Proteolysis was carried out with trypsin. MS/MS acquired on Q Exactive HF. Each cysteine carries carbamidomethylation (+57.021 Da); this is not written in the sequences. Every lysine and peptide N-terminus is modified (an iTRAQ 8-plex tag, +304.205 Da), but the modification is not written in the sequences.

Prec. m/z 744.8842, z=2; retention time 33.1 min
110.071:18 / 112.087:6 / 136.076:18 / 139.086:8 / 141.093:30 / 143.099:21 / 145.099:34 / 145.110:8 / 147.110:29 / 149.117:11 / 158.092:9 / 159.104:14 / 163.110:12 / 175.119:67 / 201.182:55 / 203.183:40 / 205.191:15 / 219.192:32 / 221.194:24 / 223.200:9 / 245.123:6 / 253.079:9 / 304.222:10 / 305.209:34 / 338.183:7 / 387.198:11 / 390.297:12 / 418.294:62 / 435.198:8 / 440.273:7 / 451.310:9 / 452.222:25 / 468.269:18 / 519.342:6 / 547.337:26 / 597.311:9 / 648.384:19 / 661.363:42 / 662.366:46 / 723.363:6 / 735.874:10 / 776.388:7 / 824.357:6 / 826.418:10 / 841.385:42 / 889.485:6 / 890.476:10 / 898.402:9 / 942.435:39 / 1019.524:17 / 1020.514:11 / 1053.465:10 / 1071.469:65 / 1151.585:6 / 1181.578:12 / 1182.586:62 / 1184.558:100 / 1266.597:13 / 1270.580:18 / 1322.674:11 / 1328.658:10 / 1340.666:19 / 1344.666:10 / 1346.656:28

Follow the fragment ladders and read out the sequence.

The precursor has m/z 744.8842 and charge 2+, which gives a neutral mass of 1487.754 Da.

y series, read from the C-terminus, starting from water plus a proton (19.018):
y1 175.119: +156.101 = R
y2 338.183: +163.064 = Y
y3 452.222: +114.039 = N
y(n) 841.385: +389.163 = a gap (residues unknown)
y(n) 942.435: +101.050 = T
y(n) 1071.469: +129.034 = E
The whole peptide (MH+) lies 417.29 above the last y ion, matching L/I with the terminal +304.21

b ions read from the N-terminal end; the starting point is a proton (1.007):
b1 418.294: +417.287 = L/I with the terminal +304.21
b2 547.337: +129.043 = E
b3 648.384: +101.047 = T
b(n) 1151.585: +503.201 = a gap (residues unknown)
From the last b ion to the whole peptide (MH+, less water): 319.17 = possibly R + Y

Putting the steps together: LET[389.163]NYR. This is not a full sequence. Leu and Ile weigh the same, so both are written L.

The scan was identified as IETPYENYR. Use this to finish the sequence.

The gap of 389.163 is PYE, calculated 389.159.
Its calculated mass is 1487.756 Da, and the precursor gives 1487.754.

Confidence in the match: 99%
Fragment assignments:
112.087	imm R-NH3
136.076	imm Y
158.092	y(1)-NH3
175.119	y(1)
338.183	y(2)
390.297	a(1)
418.294	b(1)
435.198	y(3)-NH3
452.222	y(3)
519.342	a(2)
547.337	b(2)
648.384	b(3)
735.874	p-H2O^2+
824.357	y(6)-NH3
841.385	y(6)
890.476	b(5)-H2O
942.435	y(7)
1019.524	b(6)-H2O
1053.465	y(8)-H2O
1071.469	y(8)
1151.585	b(7)